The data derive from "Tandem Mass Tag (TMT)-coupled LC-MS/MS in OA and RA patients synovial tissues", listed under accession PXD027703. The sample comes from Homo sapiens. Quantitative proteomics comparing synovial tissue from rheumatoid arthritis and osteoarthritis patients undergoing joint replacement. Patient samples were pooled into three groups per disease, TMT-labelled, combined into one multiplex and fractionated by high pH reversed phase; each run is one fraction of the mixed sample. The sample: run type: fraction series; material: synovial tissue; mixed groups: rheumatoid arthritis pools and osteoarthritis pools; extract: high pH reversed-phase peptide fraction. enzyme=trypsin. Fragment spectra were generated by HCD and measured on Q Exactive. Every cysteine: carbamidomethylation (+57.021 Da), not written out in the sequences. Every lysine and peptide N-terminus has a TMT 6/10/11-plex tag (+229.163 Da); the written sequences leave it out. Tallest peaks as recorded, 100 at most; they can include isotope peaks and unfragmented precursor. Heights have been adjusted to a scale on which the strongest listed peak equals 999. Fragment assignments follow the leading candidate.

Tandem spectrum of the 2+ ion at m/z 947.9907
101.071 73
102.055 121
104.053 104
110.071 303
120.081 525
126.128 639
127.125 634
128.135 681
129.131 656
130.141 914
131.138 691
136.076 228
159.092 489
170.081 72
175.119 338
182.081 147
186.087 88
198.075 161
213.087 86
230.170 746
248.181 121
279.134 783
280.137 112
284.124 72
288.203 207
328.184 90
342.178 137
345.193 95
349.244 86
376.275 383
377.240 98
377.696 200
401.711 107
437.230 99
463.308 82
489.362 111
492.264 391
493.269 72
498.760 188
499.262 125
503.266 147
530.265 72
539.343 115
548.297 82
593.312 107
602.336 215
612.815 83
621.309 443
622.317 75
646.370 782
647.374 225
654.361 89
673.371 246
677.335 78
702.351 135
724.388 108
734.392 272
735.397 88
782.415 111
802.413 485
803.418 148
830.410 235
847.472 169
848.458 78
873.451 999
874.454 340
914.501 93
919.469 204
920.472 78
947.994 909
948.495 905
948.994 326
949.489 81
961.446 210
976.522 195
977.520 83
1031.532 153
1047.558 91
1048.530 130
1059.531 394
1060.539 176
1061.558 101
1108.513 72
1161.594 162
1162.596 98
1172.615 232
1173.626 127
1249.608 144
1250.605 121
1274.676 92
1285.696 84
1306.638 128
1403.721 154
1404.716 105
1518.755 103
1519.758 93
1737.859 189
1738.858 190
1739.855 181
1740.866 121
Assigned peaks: 130.141 = tag reporter | 947.994 = precursor^2 | 948.495 = precursor^2 iso1 | 646.370 = y(6) | 230.170 = cleaved tag | 131.138 = tag reporter | 128.135 = tag reporter | 129.131 = tag reporter | 126.128 = tag reporter | 127.125 = tag reporter | 120.081 = imm(F) | 621.309 = b(3) | 492.264 = b(2) | 175.119 = y(1) | 948.994 = precursor^2 iso2 | 734.392 = b(4) | 830.410 = y(8)-18 | 647.374 = y(6) iso1 | 919.469 = y(9) | 976.522 = b(6) | 847.472 = b(5) | 1161.594 = y(11) | 1403.721 = y(13) | 1249.608 = b(9) | 1306.638 = b(10) | 1250.605 = b(9) iso1 | 102.055 = imm(E) | 593.312 = a(3) | 1404.716 = y(13) iso1 | 104.053 = imm(M) | 1518.755 = y(14) | 1162.596 = y(11) iso1 | 377.240 = b(1) | 1519.758 = y(14) iso1 | 1274.676 = y(12) | 1047.558 = b(7) | 735.397 = b(4) iso1 | 349.244 = a(1) | 977.520 = b(6) iso1 | 949.489 = precursor^2 iso3 | 920.472 = y(9) iso1 | 622.317 = b(3) iso1 | 493.269 = b(2) iso1
Suggested sequence: FDEILEASDGIMVAR
How sure: 0.99
PTMs: only the fixed ones
Monoisotopic mass: 1893.9709 Da
Precursor mass error: -2.1 ppm
Protein match: Pyruvate kinase PKM (PKM, P14618)
Neutral mass: 1893.967 Da
Order taken from the database: S8-D9, I11-A14